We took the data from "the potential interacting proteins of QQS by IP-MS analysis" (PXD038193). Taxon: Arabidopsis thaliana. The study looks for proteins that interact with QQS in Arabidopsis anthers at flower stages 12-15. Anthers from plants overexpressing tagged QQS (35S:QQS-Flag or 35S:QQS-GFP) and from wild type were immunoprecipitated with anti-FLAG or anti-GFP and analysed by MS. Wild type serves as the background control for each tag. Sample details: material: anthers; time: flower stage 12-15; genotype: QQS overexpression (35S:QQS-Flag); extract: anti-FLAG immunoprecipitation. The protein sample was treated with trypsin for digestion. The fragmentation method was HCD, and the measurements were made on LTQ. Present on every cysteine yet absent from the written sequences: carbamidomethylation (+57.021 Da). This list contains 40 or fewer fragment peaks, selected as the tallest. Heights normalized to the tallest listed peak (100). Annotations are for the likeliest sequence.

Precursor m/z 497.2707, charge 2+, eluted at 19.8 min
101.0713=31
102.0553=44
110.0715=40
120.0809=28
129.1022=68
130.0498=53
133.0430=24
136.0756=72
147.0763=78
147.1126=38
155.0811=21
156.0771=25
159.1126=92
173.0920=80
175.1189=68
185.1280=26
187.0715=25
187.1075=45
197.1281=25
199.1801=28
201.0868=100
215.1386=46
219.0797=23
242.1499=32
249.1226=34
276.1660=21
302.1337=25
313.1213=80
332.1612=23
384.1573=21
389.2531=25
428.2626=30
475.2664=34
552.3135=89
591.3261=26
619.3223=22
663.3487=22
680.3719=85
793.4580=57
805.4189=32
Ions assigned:
- 101.0713: immonium Q
- 102.0553: immonium E
- 136.0756: immonium Y
- 173.0920: a2
- 175.1189: y1
- 201.0868: b2
- 276.1660: y2
- 389.2531: y3
- 552.3135: y4
- 663.3487: y5-NH3
- 680.3719: y5
- 793.4580: y6
Peptide: AEIQYITR - 99%
PTMs: none
Chemical formula: C44H72N12O14
Monoisotopic mass: 992.5291 Da
Precursor mass error: -2.3 ppm
Bond coverage: 6 of 7
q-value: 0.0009
Neutral mass: 992.527 Da
Residues the ladder does not order: A1-E2